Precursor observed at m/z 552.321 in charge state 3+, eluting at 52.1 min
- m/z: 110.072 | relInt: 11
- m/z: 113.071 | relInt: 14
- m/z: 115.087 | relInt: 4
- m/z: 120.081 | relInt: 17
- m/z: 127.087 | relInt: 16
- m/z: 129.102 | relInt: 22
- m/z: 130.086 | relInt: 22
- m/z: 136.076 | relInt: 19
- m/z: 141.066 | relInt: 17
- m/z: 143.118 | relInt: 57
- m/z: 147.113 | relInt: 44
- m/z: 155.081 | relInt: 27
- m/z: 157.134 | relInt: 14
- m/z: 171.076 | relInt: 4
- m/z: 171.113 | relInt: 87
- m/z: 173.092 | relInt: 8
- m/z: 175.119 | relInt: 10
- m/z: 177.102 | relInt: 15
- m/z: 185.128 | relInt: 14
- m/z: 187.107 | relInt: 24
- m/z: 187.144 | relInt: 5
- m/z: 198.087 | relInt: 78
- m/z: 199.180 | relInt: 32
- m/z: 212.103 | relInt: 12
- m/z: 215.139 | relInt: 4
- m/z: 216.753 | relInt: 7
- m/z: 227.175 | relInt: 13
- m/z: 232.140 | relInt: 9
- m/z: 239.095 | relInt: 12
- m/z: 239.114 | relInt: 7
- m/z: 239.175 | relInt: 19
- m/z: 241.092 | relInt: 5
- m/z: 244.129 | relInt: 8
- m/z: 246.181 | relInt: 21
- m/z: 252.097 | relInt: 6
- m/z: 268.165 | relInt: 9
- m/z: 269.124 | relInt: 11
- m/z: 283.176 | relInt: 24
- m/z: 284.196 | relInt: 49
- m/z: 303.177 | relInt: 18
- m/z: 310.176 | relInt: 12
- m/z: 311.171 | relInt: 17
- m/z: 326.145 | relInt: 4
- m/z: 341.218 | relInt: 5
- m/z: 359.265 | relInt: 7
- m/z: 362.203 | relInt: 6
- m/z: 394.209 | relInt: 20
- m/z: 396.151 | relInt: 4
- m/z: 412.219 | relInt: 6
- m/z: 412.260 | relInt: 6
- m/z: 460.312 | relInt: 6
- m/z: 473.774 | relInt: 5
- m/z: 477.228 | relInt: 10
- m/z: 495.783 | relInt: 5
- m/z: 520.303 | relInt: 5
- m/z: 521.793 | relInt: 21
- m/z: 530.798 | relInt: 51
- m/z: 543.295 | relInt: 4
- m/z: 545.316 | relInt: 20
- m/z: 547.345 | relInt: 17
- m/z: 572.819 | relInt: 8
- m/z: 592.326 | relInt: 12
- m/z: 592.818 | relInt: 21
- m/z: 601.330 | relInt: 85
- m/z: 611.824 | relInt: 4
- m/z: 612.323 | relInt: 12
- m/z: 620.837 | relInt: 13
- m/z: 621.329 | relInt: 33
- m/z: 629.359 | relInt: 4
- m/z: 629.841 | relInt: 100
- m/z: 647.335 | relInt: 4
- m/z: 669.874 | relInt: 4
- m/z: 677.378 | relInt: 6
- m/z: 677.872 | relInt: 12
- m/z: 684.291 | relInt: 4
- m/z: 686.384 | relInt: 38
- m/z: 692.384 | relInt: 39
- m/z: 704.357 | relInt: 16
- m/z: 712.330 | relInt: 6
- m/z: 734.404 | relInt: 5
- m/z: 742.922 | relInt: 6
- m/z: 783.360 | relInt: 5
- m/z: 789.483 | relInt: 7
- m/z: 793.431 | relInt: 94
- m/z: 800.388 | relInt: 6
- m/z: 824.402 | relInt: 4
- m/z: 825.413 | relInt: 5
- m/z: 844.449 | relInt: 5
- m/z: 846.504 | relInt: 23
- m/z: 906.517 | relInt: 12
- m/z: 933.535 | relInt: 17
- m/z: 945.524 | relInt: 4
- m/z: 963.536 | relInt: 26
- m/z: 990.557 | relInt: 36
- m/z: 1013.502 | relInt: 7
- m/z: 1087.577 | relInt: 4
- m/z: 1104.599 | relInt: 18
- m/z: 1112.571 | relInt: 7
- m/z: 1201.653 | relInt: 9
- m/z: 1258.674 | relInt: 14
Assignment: VAILGPNGSGK[GG]STLVK [0.99]
Chemical formula: C72H127N21O23 | Calculated monoisotopic mass: 1653.9414 Da | Matched intensity: 54% | Bond coverage: 14 of 15 | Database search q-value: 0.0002 | Protein match: Elongation factor 3 (A0A0F7SH72) | Residues: 702-717 | Taxon: Phaffia rhodozyma | Residues whose order the peaks leave open: V1-A2
Assignments: {"147.113": "y1 +K", "246.181": "y2 +V", "359.265": "y3 +L", "460.312": "y4 +T", "547.345": "y5 +S", "789.483": "y6 +K[GG]", "846.504": "y7 +G", "933.535": "y8 +S", "990.557": "y9 +G", "495.783": "y9++", "1104.599": "y10 +N", "1201.653": "y11 +P", "601.330": "y11++", "1258.674": "y12 +G", "629.841": "y12++", "686.384": "y13++ +L", "742.922": "y14++ +I", "171.113": "b2 +VA", "284.196": "b3 +I", "129.102": "y1-H2O", "130.086": "y1-NH3", "1087.577": "y10-NH3", "592.326": "y11-H2O++", "592.818": "y11-NH3++", "620.837": "y12-H2O++", "621.329": "y12-NH3++", "677.378": "y13-H2O++", "677.872": "y13-NH3++", "143.118": "a2", "127.087": "int GP-CO", "155.081": "int GP", "157.134": "int AI-CO", "185.128": "int AI", "187.144": "int TL-CO", "199.180": "int IL-CO", "212.103": "int PN", "215.139": "int TL", "227.175": "int IL", "268.165": "int LGP", "269.124": "int GPN", "326.145": "int GPNG"}

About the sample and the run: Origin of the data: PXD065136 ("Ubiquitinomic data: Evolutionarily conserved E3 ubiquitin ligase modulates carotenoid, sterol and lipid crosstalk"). The biological material was derived from Phaffia rhodozyma. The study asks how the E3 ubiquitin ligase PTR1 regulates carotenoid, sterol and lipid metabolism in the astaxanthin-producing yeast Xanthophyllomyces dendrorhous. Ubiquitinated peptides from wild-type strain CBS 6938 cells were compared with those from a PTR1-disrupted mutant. The sample: strain: CBS 6938; genotype: wild type; material: cells; time: 12 h culture; extract: K-ε-GG ubiquitin remnant peptide enrichment. The protease used was trypsin. The mass spectrometer used was Q Exactive HF-X, with HCD as the fragmentation method.